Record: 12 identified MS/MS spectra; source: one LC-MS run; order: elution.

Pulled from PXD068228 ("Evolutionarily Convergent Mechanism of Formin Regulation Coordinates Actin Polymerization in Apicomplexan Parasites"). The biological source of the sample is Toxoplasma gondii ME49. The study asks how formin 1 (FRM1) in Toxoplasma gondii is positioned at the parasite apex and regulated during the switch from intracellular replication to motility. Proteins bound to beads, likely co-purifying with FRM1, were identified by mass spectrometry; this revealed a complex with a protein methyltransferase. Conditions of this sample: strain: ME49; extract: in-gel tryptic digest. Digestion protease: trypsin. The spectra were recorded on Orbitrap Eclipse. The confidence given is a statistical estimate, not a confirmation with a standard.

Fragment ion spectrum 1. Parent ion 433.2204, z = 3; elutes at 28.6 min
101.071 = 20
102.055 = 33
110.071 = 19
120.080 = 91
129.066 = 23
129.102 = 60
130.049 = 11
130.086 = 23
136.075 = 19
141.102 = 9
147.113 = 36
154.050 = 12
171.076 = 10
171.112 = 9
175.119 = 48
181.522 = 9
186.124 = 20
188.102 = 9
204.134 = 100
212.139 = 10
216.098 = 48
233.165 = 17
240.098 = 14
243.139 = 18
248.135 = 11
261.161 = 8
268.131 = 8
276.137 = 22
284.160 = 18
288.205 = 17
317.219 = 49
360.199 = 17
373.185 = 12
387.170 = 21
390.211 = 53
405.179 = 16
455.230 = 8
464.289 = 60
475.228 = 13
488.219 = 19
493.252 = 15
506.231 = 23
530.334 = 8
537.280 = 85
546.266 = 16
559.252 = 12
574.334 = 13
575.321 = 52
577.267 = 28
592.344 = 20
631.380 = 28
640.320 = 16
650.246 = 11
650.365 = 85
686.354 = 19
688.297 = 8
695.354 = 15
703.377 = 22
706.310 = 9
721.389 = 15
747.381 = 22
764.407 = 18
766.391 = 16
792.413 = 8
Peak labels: {"101.07": "Q immonium", "102.06": "E immonium", "120.08": "F immonium", "129.10": "y1-H2O", "130.09": "y1-NH3", "147.11": "y1", "171.11": "int(LG)", "186.12": "y2-H2O", "204.13": "y2", "212.14": "b2-CH4SO", "233.17": "int(FL-CO)", "261.16": "int(FL)", "276.14": "b2", "317.22": "y3", "387.17": "b3-H2O", "405.18": "b3", "464.29": "y4", "488.22": "b4-H2O", "506.23": "b4", "559.25": "b5-H2O", "575.32": "y5-NH3", "577.27": "b5", "592.34": "y5", "688.30": "b6-H2O", "703.38": "y6-H2O", "706.31": "b6", "721.39": "y6", "792.41": "y7"}
First choice: M[+15.9949]KETAEQFLGK
Probability: 99%
Lower-ranked matches: none
Modifications: oxidation on M1; Precursor mass error: +0.8 ppm
Likely interfering peptide: HAQGVFLADGAGR (3+), giving y1 175.12, y4 360.20, y5 475.23, b5 493.25, y6 546.27, b6 640.32

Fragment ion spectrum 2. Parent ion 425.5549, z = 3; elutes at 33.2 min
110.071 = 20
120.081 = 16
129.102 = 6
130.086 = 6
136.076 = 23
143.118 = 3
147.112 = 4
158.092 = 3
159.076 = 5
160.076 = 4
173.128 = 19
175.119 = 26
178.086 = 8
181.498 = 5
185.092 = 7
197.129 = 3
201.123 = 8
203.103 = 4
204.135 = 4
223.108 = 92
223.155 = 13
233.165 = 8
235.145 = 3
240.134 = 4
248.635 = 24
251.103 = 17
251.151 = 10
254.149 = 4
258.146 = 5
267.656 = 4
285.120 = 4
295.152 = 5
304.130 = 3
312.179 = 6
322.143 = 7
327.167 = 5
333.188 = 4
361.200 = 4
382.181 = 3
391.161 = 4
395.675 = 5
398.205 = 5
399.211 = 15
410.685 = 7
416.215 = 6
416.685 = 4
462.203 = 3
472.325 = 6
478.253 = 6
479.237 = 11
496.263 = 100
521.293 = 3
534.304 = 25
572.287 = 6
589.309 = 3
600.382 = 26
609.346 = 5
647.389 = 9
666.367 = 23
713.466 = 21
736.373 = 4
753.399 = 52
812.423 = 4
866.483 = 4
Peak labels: {"110.07": "H immonium", "136.08": "Y immonium", "158.09": "y1-NH3", "159.08": "int(AS)", "173.13": "int(SI-CO)", "175.12": "y1", "185.09": "int(PS)", "201.12": "int(SI)", "223.11": "a2", "240.13": "int(ISG-H2O)", "248.64": "y4 2+", "251.10": "b2", "258.15": "int(ISG)", "295.15": "y2-NH3", "304.13": "b3-H2O", "312.18": "y2", "322.14": "b3", "382.18": "y3-NH3", "391.16": "b4-H2O", "399.21": "y3", "478.25": "y4-H2O", "479.24": "y4-NH3", "496.26": "y4", "609.35": "y5", "666.37": "y6", "736.37": "y7-NH3", "753.40": "y7", "866.48": "y8"}
First choice: SYASISGIPSHR
Probability: 99%
Lower-ranked matches: none
Modifications: none; Precursor mass error: +1.1 ppm

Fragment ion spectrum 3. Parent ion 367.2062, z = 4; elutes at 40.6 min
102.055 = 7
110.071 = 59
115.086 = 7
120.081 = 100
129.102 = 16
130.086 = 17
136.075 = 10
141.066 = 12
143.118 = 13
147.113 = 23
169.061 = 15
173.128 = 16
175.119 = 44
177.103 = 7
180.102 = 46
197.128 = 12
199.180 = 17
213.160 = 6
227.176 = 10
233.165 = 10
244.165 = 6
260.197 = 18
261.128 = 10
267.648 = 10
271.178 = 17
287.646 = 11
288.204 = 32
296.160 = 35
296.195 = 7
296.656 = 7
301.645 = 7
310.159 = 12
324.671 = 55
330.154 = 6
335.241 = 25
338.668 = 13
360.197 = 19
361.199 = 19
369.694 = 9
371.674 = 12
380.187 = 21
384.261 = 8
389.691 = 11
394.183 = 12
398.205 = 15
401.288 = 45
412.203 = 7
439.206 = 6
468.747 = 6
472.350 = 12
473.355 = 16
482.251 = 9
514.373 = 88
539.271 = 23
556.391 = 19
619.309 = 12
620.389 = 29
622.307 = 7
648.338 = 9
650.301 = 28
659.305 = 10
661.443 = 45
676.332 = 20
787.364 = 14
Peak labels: {"102.06": "a1", "110.07": "H immonium", "120.08": "F immonium", "169.06": "b2-H2O", "175.12": "y1", "199.18": "int(LL-CO)", "227.18": "int(LL)", "271.18": "y2-NH3", "288.20": "y2", "384.26": "y3-NH3", "394.18": "b8-H2O 2+", "401.29": "y3", "439.21": "b5-H2O", "514.37": "y4", "650.30": "b7-H2O", "661.44": "y5", "787.36": "b8-H2O"}
First choice: EGGGRPNHFLLLR
Probability: 90%
Lower-ranked matches: none
Modifications: none; Precursor mass error: +0.5 ppm

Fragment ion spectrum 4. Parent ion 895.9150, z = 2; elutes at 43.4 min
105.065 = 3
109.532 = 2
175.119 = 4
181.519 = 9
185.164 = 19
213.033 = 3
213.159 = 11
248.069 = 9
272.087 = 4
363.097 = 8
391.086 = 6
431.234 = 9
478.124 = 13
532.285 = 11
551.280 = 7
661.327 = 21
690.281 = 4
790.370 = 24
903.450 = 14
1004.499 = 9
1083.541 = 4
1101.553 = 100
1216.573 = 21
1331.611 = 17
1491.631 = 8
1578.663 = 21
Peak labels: {"175.12": "y1", "185.16": "a2", "213.16": "b2", "248.07": "int(SC[+57.0215])", "363.10": "int(SC[+57.0215]D)", "431.23": "y4", "478.12": "int(SC[+57.0215]DD)", "532.29": "y5", "551.28": "y10 2+", "661.33": "y6", "690.28": "b6", "790.37": "y7", "903.45": "y8", "1004.50": "y9", "1083.54": "y10-H2O", "1101.55": "y10", "1216.57": "y11", "1331.61": "y12", "1491.63": "y13", "1578.66": "y14"}
First choice: LVSC[+57.0215]DDPTLEETGQAR
Probability: 99%
Lower-ranked matches: none
Modifications: carbamidomethylation on C4; Precursor mass error: +0.1 ppm

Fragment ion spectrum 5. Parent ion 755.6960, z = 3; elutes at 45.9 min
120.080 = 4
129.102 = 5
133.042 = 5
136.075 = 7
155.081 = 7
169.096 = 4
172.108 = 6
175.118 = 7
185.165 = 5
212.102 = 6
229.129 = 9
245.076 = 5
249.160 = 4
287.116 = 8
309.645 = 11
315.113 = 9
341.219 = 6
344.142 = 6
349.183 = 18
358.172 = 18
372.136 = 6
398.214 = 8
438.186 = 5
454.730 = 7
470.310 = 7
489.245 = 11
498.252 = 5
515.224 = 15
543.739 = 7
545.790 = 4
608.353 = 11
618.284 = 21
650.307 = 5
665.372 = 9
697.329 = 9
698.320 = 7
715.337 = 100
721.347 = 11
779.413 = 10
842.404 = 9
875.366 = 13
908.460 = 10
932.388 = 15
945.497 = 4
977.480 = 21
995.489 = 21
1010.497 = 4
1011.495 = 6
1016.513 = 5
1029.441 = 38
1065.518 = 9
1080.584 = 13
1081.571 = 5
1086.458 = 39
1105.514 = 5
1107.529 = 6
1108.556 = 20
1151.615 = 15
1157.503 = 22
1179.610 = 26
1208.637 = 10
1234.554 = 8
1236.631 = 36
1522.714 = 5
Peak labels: {"133.04": "C(cam) immonium", "155.08": "int(GP)", "175.12": "y1", "212.10": "int(GPG)", "309.65": "y6 2+", "315.11": "int(PGC[+57.0215])", "349.18": "y3", "358.17": "y7 2+", "372.14": "int(GPGC[+57.0215])", "398.21": "b4", "438.19": "y8 2+", "454.73": "b9 2+", "489.25": "b10-H2O 2+", "498.25": "b10 2+", "515.22": "y10 2+", "543.74": "y11 2+", "545.79": "b11-H2O 2+", "608.35": "b6", "618.28": "y6", "665.37": "b7", "697.33": "y7-H2O", "715.34": "y7", "779.41": "b8", "875.37": "y8", "908.46": "b9", "932.39": "y9", "977.48": "b10-H2O", "995.49": "b10", "1029.44": "y10", "1086.46": "y11", "1151.62": "a12", "1157.50": "y12", "1179.61": "b12", "1208.64": "a13", "1236.63": "b13"}
First choice: RGPSPLGNESLAGPGC[+57.0215]PPGDSSR
Probability: 99%
Lower-ranked matches: none
Modifications: carbamidomethylation on C16; Precursor mass error: +2.5 ppm

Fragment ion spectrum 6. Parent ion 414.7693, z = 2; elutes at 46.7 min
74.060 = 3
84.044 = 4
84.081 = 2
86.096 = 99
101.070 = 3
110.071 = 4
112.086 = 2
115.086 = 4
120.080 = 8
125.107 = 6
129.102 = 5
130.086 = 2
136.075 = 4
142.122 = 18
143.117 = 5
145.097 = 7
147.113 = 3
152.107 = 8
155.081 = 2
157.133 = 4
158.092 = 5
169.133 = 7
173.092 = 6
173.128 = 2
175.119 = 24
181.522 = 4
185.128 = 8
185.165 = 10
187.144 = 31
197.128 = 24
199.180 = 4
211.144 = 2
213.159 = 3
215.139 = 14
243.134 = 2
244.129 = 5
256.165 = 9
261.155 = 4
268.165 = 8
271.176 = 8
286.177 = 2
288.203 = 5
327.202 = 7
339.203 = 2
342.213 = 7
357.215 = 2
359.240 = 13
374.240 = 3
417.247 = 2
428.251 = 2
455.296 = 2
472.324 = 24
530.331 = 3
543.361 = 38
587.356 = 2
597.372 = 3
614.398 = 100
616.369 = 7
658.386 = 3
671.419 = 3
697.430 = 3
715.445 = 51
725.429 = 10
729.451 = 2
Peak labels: {"74.06": "T immonium", "86.10": "L/I immonium", "112.09": "R-NH3 immonium", "145.10": "int(TA-CO)", "155.08": "int(TA-H2O)", "157.13": "int(AL-CO)", "158.09": "y1-NH3", "173.09": "int(TA)", "175.12": "y1", "185.13": "int(AL)", "187.14": "a2", "197.13": "b2-H2O", "215.14": "b2", "244.13": "int(TAA)", "256.17": "int(AAL)", "268.17": "b3-H2O", "271.18": "y2-NH3", "286.18": "b3", "288.20": "y2", "327.20": "int(AALA)", "339.20": "b4-H2O", "342.21": "y3-NH3", "357.22": "b4", "359.24": "y3", "455.30": "y4-NH3", "472.32": "y4", "543.36": "y5", "597.37": "y6-NH3", "614.40": "y6", "697.43": "y7-H2O", "715.45": "y7"}
First choice: LTAALALR
Probability: 99%
Lower-ranked matches: none
Modifications: none; Precursor mass error: +1.4 ppm

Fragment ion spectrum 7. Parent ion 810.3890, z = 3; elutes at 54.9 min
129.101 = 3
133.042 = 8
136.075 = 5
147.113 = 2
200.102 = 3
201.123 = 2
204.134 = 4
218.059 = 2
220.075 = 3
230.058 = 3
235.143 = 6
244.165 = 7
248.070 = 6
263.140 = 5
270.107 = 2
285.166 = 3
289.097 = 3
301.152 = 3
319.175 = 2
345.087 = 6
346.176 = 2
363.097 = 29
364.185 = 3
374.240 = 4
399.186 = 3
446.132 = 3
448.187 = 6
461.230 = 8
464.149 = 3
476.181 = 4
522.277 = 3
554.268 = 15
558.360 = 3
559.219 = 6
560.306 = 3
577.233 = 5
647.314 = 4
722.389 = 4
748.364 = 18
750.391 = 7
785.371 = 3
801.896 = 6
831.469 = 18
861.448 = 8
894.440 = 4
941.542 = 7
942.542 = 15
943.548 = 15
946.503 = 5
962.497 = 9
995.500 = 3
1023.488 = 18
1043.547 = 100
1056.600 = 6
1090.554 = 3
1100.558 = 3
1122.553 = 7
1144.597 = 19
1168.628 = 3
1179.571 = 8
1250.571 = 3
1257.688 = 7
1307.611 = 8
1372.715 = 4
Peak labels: {"129.10": "y1-H2O", "133.04": "C(cam) immonium", "147.11": "y1", "244.17": "y2", "270.11": "int(PGD)", "285.17": "b3", "399.19": "int(DPVS)", "554.27": "b6", "647.31": "y6", "722.39": "a8", "748.36": "y7", "750.39": "b8", "861.45": "y8", "894.44": "b10", "962.50": "y9", "1023.49": "b11", "1090.55": "y10", "1122.55": "b12", "1179.57": "b13", "1307.61": "y12"}
First choice: AGRPGDPVSGEVGC[+57.0215]QTLTSVGC[+57.0215]PK
Probability: 99%
Lower-ranked matches: none
Modifications: carbamidomethylation on C14 and carbamidomethylation on C22; Precursor mass error: -1.0 ppm

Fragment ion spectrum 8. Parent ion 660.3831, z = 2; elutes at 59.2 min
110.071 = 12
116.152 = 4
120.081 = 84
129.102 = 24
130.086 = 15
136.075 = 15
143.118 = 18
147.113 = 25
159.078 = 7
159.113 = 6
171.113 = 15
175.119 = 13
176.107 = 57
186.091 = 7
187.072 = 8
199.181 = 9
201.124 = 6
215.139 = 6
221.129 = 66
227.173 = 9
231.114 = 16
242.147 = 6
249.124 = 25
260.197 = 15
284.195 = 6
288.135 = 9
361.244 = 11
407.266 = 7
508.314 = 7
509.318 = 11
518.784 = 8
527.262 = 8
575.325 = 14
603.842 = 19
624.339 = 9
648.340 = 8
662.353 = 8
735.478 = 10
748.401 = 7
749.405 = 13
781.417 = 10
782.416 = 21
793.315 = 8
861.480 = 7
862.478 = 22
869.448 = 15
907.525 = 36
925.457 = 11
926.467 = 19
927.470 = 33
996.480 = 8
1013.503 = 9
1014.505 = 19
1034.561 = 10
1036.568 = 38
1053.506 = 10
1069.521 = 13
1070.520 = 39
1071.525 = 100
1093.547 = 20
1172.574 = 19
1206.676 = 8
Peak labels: {"120.08": "F immonium", "129.10": "y1-H2O", "130.09": "y1-NH3", "143.12": "a2", "147.11": "y1", "171.11": "b2", "260.20": "y2", "284.20": "b3", "407.27": "y3", "518.78": "y9 2+", "575.33": "y10 2+", "603.84": "y11 2+", "735.48": "y6", "907.53": "y8", "1036.57": "y9", "1206.68": "y11"}
First choice: LGIEGDKTVFLK
Probability: 99%
Lower-ranked matches: none
Modifications: none; Precursor mass error: +1.5 ppm

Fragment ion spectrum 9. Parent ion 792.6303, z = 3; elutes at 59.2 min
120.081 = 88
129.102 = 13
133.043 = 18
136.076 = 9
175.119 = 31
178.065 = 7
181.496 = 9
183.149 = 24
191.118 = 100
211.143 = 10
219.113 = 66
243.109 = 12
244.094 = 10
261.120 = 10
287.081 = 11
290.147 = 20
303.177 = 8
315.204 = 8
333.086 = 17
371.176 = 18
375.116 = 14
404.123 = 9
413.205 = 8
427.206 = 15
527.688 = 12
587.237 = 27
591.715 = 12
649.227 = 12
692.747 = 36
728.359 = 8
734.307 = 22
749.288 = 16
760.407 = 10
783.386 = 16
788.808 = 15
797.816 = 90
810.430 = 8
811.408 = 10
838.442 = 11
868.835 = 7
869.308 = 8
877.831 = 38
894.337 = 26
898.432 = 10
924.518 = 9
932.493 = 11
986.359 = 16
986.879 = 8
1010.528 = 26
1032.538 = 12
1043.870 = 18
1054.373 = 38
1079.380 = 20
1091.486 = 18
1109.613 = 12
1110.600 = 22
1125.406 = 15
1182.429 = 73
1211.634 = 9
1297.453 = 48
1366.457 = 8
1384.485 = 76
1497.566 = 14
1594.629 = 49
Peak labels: {"120.08": "F immonium", "133.04": "C(cam) immonium", "175.12": "y1", "183.15": "int(PL-CO)", "191.12": "a2", "211.14": "int(PL)", "219.11": "b2", "244.09": "int(ADG)", "290.15": "b3", "333.09": "int(DGC[+57.0215])", "371.18": "int(C[+57.0215]PL)", "404.12": "int(ADGC[+57.0215])", "413.21": "int(PLSD)", "427.21": "y3", "527.69": "y7 2+", "587.24": "y4", "591.72": "y9 2+", "649.23": "y10 2+", "692.75": "y11 2+", "734.31": "y5", "749.29": "y12 2+", "788.81": "y13-H2O 2+", "797.82": "y13 2+", "868.84": "y14-H2O 2+", "869.31": "y14-NH3 2+", "877.83": "y14 2+", "894.34": "y6", "986.36": "y16 2+", "1043.87": "b18 2+", "1054.37": "y7", "1079.38": "y18 2+", "1125.41": "y8", "1182.43": "y9", "1297.45": "y10", "1384.49": "y11", "1497.57": "y12", "1594.63": "y13"}
First choice: AFADGC[+57.0215]C[+57.0215]PLSDGAC[+57.0215]C[+57.0215]FC[+57.0215]HDR
Probability: 99%
Lower-ranked matches: none
Modifications: carbamidomethylation on C6, carbamidomethylation on C7, carbamidomethylation on C14, carbamidomethylation on C15 and carbamidomethylation on C17; Precursor mass error: +1.9 ppm

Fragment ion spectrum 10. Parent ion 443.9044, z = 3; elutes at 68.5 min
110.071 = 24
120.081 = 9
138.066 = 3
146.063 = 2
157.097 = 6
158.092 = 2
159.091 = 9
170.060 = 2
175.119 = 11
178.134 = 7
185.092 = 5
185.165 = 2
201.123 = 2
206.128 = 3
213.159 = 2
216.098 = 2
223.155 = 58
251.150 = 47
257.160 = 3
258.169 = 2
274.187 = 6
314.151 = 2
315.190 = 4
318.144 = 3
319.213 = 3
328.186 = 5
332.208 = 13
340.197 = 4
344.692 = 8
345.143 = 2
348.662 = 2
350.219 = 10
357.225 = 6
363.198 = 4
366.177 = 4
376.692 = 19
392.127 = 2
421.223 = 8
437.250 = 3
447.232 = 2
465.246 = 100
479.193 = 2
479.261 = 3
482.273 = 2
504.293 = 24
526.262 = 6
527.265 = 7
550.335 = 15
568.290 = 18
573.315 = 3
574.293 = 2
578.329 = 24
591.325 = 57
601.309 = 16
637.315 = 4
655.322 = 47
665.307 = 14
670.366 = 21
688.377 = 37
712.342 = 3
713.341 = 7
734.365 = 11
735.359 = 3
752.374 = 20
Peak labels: {"110.07": "H immonium", "120.08": "F immonium", "157.10": "int(PS-CO)", "158.09": "y1-NH3", "175.12": "y1", "185.09": "int(PS)", "185.17": "int(IV-CO)", "213.16": "int(IV)", "223.16": "a2", "251.15": "b2", "257.16": "y2-NH3", "274.19": "y2", "328.19": "int(IVD)", "332.21": "b3-H2O", "344.69": "y6-CH4SO 2+", "350.22": "b3", "357.23": "y3-CH4SO", "376.69": "y6 2+", "421.22": "y3", "437.25": "a4", "447.23": "b4-H2O", "465.25": "b4", "479.19": "int(PSFM[+15.9949])", "504.29": "y4-CH4SO", "550.34": "a5", "568.29": "y4", "578.33": "b5", "591.33": "y5-CH4SO", "637.32": "y5-H2O", "655.32": "y5", "688.38": "y6-CH4SO", "734.37": "y6-H2O", "752.37": "y6"}
First choice: HIVDIPSFM[+15.9949]VR
Probability: 99%
Lower-ranked matches: none
Modifications: oxidation on M9; Precursor mass error: +0.2 ppm

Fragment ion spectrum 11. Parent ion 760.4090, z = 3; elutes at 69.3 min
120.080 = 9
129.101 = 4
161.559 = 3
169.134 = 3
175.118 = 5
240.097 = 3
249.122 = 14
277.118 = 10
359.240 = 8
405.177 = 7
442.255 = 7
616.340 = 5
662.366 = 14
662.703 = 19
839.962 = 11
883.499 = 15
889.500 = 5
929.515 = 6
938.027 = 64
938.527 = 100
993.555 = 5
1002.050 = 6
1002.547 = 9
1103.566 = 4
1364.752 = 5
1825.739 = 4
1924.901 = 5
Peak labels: {"120.08": "F immonium", "175.12": "y1", "249.12": "a2", "277.12": "b2", "359.24": "y3", "405.18": "b3", "442.26": "y9 2+", "616.34": "y6", "839.96": "y17 2+", "883.50": "y9", "889.50": "y18 2+", "929.52": "y19-NH3 2+", "938.03": "y19 2+", "938.53": "y19 2+ isotope", "1002.05": "y20 2+", "1002.55": "y20 2+ isotope", "1364.75": "y14"}
First choice: FEQPVSARPVSPTPGLAADALR
Probability: 90%
Lower-ranked matches: none
Modifications: none; Precursor mass error: -0.8 ppm

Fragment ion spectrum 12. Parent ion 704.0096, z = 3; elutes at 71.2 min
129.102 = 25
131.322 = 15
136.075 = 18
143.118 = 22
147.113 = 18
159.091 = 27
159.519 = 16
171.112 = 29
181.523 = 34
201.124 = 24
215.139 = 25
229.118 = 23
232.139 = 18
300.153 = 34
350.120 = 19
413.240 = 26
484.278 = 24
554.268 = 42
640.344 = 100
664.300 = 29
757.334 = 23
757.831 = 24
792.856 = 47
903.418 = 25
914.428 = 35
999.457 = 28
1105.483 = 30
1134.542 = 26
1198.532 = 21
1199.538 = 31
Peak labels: {"129.10": "y1-H2O", "136.08": "Y immonium", "143.12": "a2", "147.11": "y1", "159.09": "W immonium", "171.11": "b2", "300.15": "int(GIE)", "413.24": "b4", "554.27": "y4", "664.30": "y12 2+", "757.33": "y13 2+", "757.83": "y13 2+ isotope", "792.86": "y14 2+", "1134.54": "y11-CH4SO", "1198.53": "y11", "1199.54": "y11 isotope"}
First choice: IGIELAWESGEGGEKPYM[+15.9949]K
Probability: 90%
Lower-ranked matches: none
Modifications: oxidation on M18; Precursor mass error: -0.9 ppm